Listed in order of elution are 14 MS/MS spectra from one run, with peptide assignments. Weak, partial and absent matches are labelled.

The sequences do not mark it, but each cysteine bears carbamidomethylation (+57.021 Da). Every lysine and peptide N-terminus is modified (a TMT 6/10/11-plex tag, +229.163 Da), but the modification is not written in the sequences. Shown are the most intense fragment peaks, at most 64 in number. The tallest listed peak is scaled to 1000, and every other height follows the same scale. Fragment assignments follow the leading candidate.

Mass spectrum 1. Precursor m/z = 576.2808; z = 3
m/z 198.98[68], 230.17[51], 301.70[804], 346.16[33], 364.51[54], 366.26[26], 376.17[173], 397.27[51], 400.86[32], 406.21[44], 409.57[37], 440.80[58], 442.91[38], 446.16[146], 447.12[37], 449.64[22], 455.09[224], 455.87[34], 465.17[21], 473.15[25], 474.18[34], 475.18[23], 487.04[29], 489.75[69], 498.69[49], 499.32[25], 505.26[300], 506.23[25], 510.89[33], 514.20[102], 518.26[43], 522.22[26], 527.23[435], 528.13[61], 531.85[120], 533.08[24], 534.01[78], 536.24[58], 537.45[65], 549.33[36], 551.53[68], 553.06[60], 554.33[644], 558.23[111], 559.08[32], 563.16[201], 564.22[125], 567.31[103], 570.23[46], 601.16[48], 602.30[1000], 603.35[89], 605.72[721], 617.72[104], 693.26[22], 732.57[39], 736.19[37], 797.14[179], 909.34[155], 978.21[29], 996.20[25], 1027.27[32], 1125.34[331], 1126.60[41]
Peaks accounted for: 376.17 is y1, 505.26 is y2, 602.30 is y3, 301.70 is y3++, 409.57 is y5++, 474.18 is y6++, 693.26 is b4, 909.34 is b6, 455.09 is b6++, 498.69 is b7++, 1125.34 is b8, 563.16 is b8++, 406.21 is b6-H3PO4++, 446.16 is b6-H2O++, 449.64 is b7-H3PO4++, 514.20 is b8-H3PO4++, 554.33 is b8-H2O++, 506.23 is y2 M+1, 603.35 is y3 M+1
Match: APS[+79.9663]QSESEPEK - probable / APSQS[+79.9663]ESEPEK - outside chance
Positional isomers that this scan does not fully resolve.
Modifications: phosphorylation on S3 | Elemental formula: C64[13C]8H118N15[15N]2O29P | Mass error: -1.3 ppm | Intensity explained: 56% | Backbone bonds with an ion: 7 of 10 | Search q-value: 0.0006 | Protein's organism: Homo sapiens

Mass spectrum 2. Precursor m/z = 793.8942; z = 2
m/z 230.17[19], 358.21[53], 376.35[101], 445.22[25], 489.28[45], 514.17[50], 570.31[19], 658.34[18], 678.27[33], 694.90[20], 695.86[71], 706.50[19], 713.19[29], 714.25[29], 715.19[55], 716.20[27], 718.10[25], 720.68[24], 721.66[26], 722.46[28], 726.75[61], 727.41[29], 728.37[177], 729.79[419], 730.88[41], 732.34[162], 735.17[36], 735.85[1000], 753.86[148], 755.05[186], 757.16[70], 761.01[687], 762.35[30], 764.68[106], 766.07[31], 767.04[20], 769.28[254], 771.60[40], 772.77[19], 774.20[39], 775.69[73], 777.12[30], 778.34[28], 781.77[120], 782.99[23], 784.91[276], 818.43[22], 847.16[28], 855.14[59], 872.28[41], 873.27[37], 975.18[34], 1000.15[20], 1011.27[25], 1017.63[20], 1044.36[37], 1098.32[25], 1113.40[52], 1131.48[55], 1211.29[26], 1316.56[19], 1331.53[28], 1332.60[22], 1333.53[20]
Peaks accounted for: 376.35 is y1, 489.28 is y2, 732.34 is y4, 445.22 is b2, 855.14 is b5, 1098.32 is b7, 1044.36 is y7-H3PO4, 1131.48 is y8-H3PO4, 514.17 is b3-H3PO4, 757.16 is b5-H3PO4, 1113.40 is b8-H3PO4, 784.91 is p-H2O++
Match: QSS[+79.9663]QDNELK - probable / QS[+79.9663]SQDNELK - outside chance
Positional isomers that this scan does not fully resolve.
Modifications: phosphorylation on S3 | Elemental formula: C57[13C]8H110N15[15N]2O26P | Mass error: -1.0 ppm | Intensity explained: 18% | Backbone bonds with an ion: 4 of 8 | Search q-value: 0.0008 | Protein's organism: Homo sapiens

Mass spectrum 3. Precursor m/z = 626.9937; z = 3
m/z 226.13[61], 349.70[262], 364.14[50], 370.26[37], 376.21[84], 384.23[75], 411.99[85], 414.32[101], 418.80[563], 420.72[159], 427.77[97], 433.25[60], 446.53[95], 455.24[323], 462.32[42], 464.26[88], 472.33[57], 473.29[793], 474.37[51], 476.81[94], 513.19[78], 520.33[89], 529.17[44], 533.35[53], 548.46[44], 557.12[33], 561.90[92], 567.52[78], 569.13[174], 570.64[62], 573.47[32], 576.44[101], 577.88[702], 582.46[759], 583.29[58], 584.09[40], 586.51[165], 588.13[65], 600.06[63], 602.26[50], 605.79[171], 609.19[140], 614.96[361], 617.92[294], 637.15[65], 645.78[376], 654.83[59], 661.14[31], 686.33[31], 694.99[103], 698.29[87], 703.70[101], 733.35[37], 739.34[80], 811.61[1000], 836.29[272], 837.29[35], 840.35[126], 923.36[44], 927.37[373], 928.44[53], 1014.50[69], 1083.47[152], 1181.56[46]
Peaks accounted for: 376.21 is y1, 473.29 is y2, 698.29 is y4, 349.70 is y4++, 433.25 is y5++, 476.81 is y6++, 520.33 is y7++, 570.64 is y8++, 733.35 is y11++, 414.32 is b2, 739.34 is b5, 840.35 is b6, 420.72 is b6++, 927.37 is b7, 464.26 is b7++, 1014.50 is b8, 1181.56 is b9, 384.23 is y5-H3PO4++, 427.77 is y6-H3PO4++, 561.90 is y8-H2O++, 1083.47 is b9-H3PO4, 582.46 is b9-H2O++, 654.83 is b11-H3PO4++, 694.99 is b11-H2O++, 455.24 is y2-H2O or b7-H2O++, 703.70 is b11++ or b12-H3PO4++, 474.37 is y2 M+1, 928.44 is b7 M+1
Match: ALPNNTSSS[+79.9663]PQPK - secure
Modifications: phosphorylation on S9 | Elemental formula: C72[13C]8H134N19[15N]2O28P | Mass error: -3.3 ppm | Intensity explained: 44% | Backbone bonds with an ion: 8 of 12 | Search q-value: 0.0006 | Protein's organism: Homo sapiens

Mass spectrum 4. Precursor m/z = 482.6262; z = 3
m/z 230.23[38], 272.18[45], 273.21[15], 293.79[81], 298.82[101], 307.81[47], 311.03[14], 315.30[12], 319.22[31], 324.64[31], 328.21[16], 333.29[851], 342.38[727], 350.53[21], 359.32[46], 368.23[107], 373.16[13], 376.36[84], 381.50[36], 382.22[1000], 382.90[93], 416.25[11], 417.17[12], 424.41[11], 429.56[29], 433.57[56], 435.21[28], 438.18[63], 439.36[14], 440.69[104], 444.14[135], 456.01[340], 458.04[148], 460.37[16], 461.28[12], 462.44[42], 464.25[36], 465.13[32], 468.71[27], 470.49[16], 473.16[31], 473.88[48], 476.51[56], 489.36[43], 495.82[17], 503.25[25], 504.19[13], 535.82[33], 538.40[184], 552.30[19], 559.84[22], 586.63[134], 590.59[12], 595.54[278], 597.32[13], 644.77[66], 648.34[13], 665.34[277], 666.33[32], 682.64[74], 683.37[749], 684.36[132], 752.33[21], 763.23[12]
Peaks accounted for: 376.36 is y1, 489.36 is y2, 586.63 is y3, 293.79 is y3++, 683.37 is y4, 342.38 is y4++, 298.82 is b3++, 333.29 is b4-H3PO4++, 382.22 is b4++ or b5-H3PO4++, 684.36 is y4 M+1
Match: LPRS[+79.9663]PPLK - secure
Modifications: phosphorylation on S4 | Elemental formula: C58[13C]8H115N14[15N]2O17P | Mass error: -0.4 ppm | Intensity explained: 57% | Backbone bonds with an ion: 5 of 7 | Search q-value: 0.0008 | Protein's organism: Homo sapiens

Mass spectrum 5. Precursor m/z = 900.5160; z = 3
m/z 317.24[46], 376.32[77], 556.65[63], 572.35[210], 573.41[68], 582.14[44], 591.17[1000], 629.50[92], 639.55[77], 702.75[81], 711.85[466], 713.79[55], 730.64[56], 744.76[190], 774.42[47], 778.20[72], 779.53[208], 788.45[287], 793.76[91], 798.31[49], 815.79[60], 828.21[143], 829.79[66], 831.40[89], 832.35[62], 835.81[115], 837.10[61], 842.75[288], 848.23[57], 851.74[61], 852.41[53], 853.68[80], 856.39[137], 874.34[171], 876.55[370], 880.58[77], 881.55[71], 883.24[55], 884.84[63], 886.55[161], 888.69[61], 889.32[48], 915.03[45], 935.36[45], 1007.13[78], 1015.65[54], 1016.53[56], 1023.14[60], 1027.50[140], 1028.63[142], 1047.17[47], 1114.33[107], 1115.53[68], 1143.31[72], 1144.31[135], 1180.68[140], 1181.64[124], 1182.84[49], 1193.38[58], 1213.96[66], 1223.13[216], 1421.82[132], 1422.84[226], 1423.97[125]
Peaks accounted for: 376.32 is y1, 572.35 is y3, 774.42 is y5, 831.40 is y6, 1027.50 is y8, 1421.82 is y12, 711.85 is y12++, 317.24 is b1, 793.76 is b11++, 1143.31 is y19-H3PO4++, 1180.68 is b8-H3PO4, 591.17 is b8-H3PO4++, 639.55 is b9-H3PO4++, 744.76 is b11-H3PO4++, 788.45 is b12-H3PO4++, 876.55 is b13-H2O++, 1015.65 is b17-H3PO4++, 573.41 is y3 M+1, 1181.64 is b8-H3PO4 M+1
Match: SPSGPVKS[+79.9663]PPLSPVGTTPVK - probable
Modifications: phosphorylation on S8 | Elemental formula: C111[13C]12H207N25[15N]3O36P | Mass error: -0.6 ppm | Intensity explained: 47% | Backbone bonds with an ion: 8 of 19 | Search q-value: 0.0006 | Protein's organism: Homo sapiens

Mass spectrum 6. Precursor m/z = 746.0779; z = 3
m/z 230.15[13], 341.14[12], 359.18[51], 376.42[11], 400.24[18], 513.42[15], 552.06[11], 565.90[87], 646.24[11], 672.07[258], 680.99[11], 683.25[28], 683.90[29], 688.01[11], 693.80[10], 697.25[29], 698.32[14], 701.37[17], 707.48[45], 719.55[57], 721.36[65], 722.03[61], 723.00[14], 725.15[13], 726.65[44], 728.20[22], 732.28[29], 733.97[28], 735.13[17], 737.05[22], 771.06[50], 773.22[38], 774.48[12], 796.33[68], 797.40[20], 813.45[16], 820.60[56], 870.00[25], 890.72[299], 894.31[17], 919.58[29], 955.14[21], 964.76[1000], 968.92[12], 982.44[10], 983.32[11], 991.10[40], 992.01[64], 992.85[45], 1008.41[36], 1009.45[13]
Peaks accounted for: 359.18 is y3, 732.28 is y11++, 565.90 is b6++, 672.07 is b8++, 721.36 is b9++, 771.06 is b10++, 820.60 is b11++, 697.25 is y7-H3PO4, 796.33 is y8-H3PO4, 1008.41 is y10-H3PO4, 870.00 is y14-H3PO4++, 890.72 is b13-H3PO4++, 698.32 is y7-H3PO4 M+1, 797.40 is y8-H3PO4 M+1
Match: AVLMEKPDVVVGT[+79.9663]PSR - probable
Modifications: phosphorylation on T13 | Elemental formula: C90[13C]8H169N22[15N]2O30PS | Mass error: +0.7 ppm | Intensity explained: 37% | Backbone bonds with an ion: 7 of 15 | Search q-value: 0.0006 | Protein's organism: Homo sapiens

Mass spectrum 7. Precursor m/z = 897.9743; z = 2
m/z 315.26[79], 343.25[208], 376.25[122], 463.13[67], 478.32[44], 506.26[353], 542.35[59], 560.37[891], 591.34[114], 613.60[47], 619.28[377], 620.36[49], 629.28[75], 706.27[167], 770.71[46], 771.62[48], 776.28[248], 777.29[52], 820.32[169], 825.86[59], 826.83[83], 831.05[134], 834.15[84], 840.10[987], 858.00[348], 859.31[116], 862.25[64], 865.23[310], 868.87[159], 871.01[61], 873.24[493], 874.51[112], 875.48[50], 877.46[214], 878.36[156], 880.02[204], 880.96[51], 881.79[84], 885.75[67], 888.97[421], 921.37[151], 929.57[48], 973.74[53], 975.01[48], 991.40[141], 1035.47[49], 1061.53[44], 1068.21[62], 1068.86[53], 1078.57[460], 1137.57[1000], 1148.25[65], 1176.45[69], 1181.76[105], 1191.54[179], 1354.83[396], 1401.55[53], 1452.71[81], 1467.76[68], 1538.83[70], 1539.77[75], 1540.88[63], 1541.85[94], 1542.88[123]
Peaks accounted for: 376.25 is y1, 463.13 is y2, 560.37 is y3, 874.51 is y5, 1176.45 is y8, 1452.71 is y10, 343.25 is b1, 506.26 is b2, 619.28 is b3, 706.27 is b4, 820.32 is b5, 921.37 is b6, 542.35 is y3-H2O, 629.28 is y4-H3PO4, 776.28 is y5-H3PO4, 877.46 is y6-H3PO4, 991.40 is y7-H3PO4, 1078.57 is y8-H3PO4, 1191.54 is y9-H3PO4, 1354.83 is y10-H3PO4, 1137.57 is b8-H3PO4, 1401.55 is b10-H2O, 315.26 is a1, 478.32 is a2, 591.34 is a3, 888.97 is p-H2O++, 620.36 is b3 M+1, 777.29 is y5-H3PO4 M+1, 875.48 is y5 M+1, 878.36 is y6-H3PO4 M+1
Match: IYISNTFS[+79.9663]PSK - secure
Modifications: phosphorylation on S8 | Elemental formula: C74[13C]8H130N15[15N]2O25P | Mass error: -1.7 ppm | Intensity explained: 60% | Backbone bonds with an ion: 9 of 10 | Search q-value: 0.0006 | Protein's organism: Homo sapiens

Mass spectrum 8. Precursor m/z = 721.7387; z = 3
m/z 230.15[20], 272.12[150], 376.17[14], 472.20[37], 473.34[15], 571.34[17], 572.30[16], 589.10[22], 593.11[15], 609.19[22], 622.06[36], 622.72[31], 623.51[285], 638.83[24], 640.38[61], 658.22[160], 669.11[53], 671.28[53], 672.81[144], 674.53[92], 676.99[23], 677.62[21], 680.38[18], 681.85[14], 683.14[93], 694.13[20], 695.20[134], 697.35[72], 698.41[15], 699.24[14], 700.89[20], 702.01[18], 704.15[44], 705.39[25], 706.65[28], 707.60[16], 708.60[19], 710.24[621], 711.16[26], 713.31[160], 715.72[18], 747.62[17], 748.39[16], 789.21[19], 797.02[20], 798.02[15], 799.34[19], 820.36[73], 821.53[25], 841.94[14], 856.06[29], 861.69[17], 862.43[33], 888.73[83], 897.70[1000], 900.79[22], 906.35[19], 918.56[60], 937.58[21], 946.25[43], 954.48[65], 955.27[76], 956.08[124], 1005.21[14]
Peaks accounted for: 272.12 is y2, 918.56 is y8, 797.02 is y12++, 472.20 is b2, 658.22 is b4, 888.73 is b6, 856.06 is b12++, 640.38 is b4-H2O, 713.31 is b9-H2O++, 897.70 is b13-H3PO4++, 946.25 is b14-H3PO4++, 623.51 is b7++ or y5, 473.34 is b2 M+1
Match: LEVSMVKPTPGLT[+79.9663]PR - uncertain / LEVSMVKPT[+79.9663]PGLTPR - outside chance
Positional isomers that this scan does not fully resolve.
Protein's organism: Homo sapiens

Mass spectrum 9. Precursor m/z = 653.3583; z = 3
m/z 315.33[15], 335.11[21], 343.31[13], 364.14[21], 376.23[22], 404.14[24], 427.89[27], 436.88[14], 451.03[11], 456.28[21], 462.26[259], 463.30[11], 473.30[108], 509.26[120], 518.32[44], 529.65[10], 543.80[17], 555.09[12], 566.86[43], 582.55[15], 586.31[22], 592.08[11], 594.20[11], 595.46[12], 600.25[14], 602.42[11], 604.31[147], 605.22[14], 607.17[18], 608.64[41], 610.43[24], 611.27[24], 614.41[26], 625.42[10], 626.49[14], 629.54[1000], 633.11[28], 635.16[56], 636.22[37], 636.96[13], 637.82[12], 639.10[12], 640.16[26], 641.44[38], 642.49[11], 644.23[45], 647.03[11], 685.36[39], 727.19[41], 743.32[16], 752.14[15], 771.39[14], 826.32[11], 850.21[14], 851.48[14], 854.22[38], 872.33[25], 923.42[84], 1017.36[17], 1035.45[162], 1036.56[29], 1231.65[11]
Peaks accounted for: 376.23 is y1, 473.30 is y2, 640.16 is y3, 727.19 is y4, 364.14 is y4++, 923.42 is y6, 462.26 is y6++, 872.33 is b6, 1035.45 is b7, 518.32 is b7++, 566.86 is b8++, 456.28 is y2-NH3, 629.54 is y4-H3PO4, 509.26 is b7-H2O++, 614.41 is a4, 1036.56 is b7 M+1
Match: VLSLETYPVSS[+79.9663]PK - probable
Modifications: phosphorylation on S11 | Elemental formula: C81[13C]8H147N16[15N]2O28P | Mass error: -2.5 ppm | Intensity explained: 67% | Backbone bonds with an ion: 7 of 12 | Protein's organism: Homo sapiens

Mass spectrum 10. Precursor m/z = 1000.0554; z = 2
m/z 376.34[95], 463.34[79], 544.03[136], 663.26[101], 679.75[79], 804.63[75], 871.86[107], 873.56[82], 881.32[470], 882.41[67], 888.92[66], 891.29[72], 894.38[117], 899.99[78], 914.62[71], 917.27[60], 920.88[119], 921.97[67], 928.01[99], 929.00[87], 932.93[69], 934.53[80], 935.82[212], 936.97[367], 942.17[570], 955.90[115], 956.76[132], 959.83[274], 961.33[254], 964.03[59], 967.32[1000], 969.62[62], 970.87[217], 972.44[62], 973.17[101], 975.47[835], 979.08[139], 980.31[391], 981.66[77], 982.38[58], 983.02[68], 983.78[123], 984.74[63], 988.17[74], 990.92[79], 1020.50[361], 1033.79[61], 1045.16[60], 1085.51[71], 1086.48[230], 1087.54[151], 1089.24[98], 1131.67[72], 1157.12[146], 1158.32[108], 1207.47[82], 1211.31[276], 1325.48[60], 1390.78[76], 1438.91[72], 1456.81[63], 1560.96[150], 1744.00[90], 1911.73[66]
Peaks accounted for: 376.34 is y1, 463.34 is y2, 663.26 is y4, 1020.50 is y7, 1456.81 is y10, 881.32 is b6-H3PO4, 961.33 is b6-H2O, 1390.78 is b10-NH3, 990.92 is p-H2O++, 882.41 is b6-H3PO4 M+1
Match: LAERLS[+79.9663]PFLAESK - probable
Modifications: phosphorylation on S6 | Elemental formula: C82[13C]8H150N19[15N]2O27P | Mass error: +0.3 ppm | Intensity explained: 17% | Backbone bonds with an ion: 5 of 12 | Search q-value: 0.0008 | Protein's organism: Homo sapiens

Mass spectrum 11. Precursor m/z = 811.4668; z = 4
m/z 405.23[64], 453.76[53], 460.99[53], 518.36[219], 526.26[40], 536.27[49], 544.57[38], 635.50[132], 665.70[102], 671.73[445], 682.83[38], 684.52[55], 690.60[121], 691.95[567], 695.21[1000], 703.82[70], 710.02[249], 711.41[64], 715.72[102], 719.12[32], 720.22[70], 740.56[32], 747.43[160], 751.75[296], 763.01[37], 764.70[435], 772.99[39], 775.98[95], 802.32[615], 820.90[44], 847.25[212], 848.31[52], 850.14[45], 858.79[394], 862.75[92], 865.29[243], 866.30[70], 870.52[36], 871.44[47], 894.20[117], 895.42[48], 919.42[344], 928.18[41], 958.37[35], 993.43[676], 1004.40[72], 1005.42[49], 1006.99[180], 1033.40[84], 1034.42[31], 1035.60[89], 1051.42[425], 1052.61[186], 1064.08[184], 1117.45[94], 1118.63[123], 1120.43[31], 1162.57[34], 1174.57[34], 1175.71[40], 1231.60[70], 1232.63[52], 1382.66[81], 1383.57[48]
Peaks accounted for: 460.99 is y6++, 751.75 is y12++, 802.32 is y13++, 858.79 is y14++, 894.20 is y15++, 958.37 is y16++, 1006.99 is y17++, 671.73 is y17+++, 1035.60 is y18++, 690.60 is y18+++, 1064.08 is y19++, 1120.43 is y20++, 747.43 is y20+++, 1004.40 is b7, 1174.57 is b9, 1231.60 is b10, 764.70 is b13++, 820.90 is b14++, 871.44 is b15++, 715.72 is b13-H3PO4++, 862.75 is b15-H2O++, 695.21 is b4 or y11++, 1117.45 is b8 or b20-H2O++, 1005.42 is b7 M+1, 1232.63 is b10 M+1
Match: NAIS[+79.9663]LPVIGGPQALTLPTAQAPPKPPR - probable
Modifications: phosphorylation on S4 | Elemental formula: C139[13C]8H247N36[15N]2O41P | Mass error: +0.7 ppm | Intensity explained: 50% | Backbone bonds with an ion: 10 of 26 | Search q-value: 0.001 | Protein's organism: Homo sapiens

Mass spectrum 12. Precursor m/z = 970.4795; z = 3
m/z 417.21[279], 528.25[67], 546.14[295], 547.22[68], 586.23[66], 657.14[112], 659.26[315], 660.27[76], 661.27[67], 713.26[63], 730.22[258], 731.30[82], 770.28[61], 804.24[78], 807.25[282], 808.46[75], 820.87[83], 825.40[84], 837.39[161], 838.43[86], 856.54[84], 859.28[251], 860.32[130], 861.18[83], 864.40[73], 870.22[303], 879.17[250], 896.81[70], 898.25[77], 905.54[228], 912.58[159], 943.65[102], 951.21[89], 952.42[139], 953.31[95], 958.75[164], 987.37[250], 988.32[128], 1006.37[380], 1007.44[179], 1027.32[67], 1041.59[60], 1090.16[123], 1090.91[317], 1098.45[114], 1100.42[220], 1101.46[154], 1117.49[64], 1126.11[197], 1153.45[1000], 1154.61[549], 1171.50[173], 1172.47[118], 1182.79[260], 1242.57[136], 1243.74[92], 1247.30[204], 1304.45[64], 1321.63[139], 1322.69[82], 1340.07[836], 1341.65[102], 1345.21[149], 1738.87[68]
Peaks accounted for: 417.21 is y4, 546.14 is y5, 659.26 is y6, 730.22 is y7, 859.28 is y8, 987.37 is y9, 1100.42 is y10, 1171.50 is y11, 586.23 is y11++, 1242.57 is y12, 657.14 is y13++, 879.17 is y18++, 952.42 is y19++, 807.25 is b5, 864.40 is b6, 1006.37 is b8, 1153.45 is b9, 1321.63 is b11, 870.22 is b16++, 905.54 is b17++, 1090.91 is b20++, 1126.11 is b21++, 1182.79 is b22++, 1247.30 is b23++, 1340.07 is b25++, 713.26 is y7-NH3, 837.39 is b7-H3PO4, 825.40 is b15-H2O++, 820.87 is b16-H3PO4++, 856.54 is b17-H3PO4++, 1041.59 is b20-H3PO4++, 547.22 is y5 M+1, 660.27 is y6 M+1, 731.30 is y7 M+1, 838.43 is b7-H3PO4 M+1, 860.32 is y8 M+1, 988.32 is y9 M+1, 1007.44 is b8 M+1, 1101.46 is y10 M+1, 1154.61 is b9 M+1, 1172.47 is y11 M+1, 1243.74 is y12 M+1, 1322.69 is b11 M+1
Match: PSS[+79.9663]LLGAAM[+15.9949]PASTSAAALQEALENAGR - uncertain / PS[+79.9663]SLLGAAM[+15.9949]PASTSAAALQEALENAGR - uncertain
Positional isomers that this scan does not fully resolve.
Protein's organism: Homo sapiens

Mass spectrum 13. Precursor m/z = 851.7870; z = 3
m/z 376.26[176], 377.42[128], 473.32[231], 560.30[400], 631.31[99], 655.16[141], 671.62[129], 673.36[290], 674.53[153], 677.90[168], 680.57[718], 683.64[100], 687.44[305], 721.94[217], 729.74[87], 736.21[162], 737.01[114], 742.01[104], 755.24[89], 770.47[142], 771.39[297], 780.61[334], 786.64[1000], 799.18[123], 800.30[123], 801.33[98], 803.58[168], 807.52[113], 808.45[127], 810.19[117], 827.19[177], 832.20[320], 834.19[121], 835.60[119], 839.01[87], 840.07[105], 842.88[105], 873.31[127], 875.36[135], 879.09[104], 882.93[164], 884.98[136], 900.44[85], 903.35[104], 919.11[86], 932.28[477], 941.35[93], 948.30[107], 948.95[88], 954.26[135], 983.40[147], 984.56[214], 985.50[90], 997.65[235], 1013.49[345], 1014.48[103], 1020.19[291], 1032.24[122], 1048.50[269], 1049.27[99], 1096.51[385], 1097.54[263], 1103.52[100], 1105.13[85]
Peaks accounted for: 376.26 is y1, 473.32 is y2, 560.30 is y3, 673.36 is y4, 786.64 is y5, 984.56 is y7, 680.57 is y10++, 1013.49 is b7, 997.65 is b15++, 1096.51 is b8-H3PO4, 835.60 is b13-H3PO4++, 674.53 is y4 M+1, 985.50 is y7 M+1, 1014.48 is b7 M+1, 1097.54 is b8-H3PO4 M+1
Match: FPPEITVT[+79.9663]PPT[+79.9663]PTLLSPK - probable
Modifications: phosphorylation on T8 and phosphorylation on T11 | Elemental formula: C108[13C]8H189N21[15N]2O36P2 | Mass error: +1.6 ppm | Intensity explained: 39% | Backbone bonds with an ion: 8 of 17 | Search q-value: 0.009 | Protein's organism: Homo sapiens

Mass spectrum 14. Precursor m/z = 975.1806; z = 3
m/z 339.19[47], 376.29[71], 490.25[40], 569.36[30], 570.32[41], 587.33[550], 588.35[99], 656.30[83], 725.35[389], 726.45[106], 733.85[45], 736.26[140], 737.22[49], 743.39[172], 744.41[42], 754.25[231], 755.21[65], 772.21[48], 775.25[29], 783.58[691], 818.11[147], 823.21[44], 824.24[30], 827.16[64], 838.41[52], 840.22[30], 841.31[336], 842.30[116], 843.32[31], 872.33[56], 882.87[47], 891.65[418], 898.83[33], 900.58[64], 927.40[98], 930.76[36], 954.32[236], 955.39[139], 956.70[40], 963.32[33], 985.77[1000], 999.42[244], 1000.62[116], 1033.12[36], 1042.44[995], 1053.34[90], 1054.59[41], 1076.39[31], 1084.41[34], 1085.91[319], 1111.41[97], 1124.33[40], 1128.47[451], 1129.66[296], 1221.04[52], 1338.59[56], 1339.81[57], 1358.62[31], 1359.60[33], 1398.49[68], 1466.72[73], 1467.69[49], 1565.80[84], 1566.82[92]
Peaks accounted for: 376.29 is y1, 490.25 is y2, 587.33 is y3, 754.25 is y4, 841.31 is y5, 954.32 is y6, 1053.34 is y7, 1358.62 is y10, 898.83 is y14++, 772.21 is b5, 999.42 is b7, 1128.47 is b8, 1338.59 is b10, 1466.72 is b11, 733.85 is b11++, 1565.80 is b12, 783.58 is b12++, 900.58 is b14++, 985.77 is b16++, 1042.44 is b17++, 1085.91 is b18++, 569.36 is y3-H2O, 570.32 is y3-NH3, 656.30 is y4-H3PO4, 736.26 is y4-H2O, 743.39 is y5-H3PO4, 823.21 is y5-H2O, 1359.60 is y11-H3PO4, 1111.41 is b8-NH3, 818.11 is b13-H2O++, 891.65 is b14-H2O++, 1033.12 is b17-H2O++, 725.35 is b11-H2O++ or b11-NH3++, 927.40 is b15-H2O++ or b15-NH3++, 588.35 is y3 M+1, 842.30 is y5 M+1, 1129.66 is b8 M+1, 1467.69 is b11 M+1, 1566.82 is b12 M+1
Match: GENLENIEPLQVSFAVLSS[+79.9663]PNK - secure
Modifications: phosphorylation on S19 | Elemental formula: C121[13C]8H210N29[15N]2O43P | Mass error: +1.9 ppm | Intensity explained: 86% | Backbone bonds with an ion: 14 of 21 | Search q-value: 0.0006 | Protein's organism: Homo sapiens

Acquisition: Biological source: Homo sapiens. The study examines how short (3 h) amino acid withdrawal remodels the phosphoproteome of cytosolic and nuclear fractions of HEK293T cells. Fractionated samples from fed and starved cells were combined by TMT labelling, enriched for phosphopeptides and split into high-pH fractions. The sample: strain: HEK293T; material: cells; extract: phosphopeptide enrichment (Fe-NTA); fraction: 1. Proteins were digested with trypsin. Run on Orbitrap Fusion Lumos, fragmented with CID. Fragment tolerance: 0.5 m/z.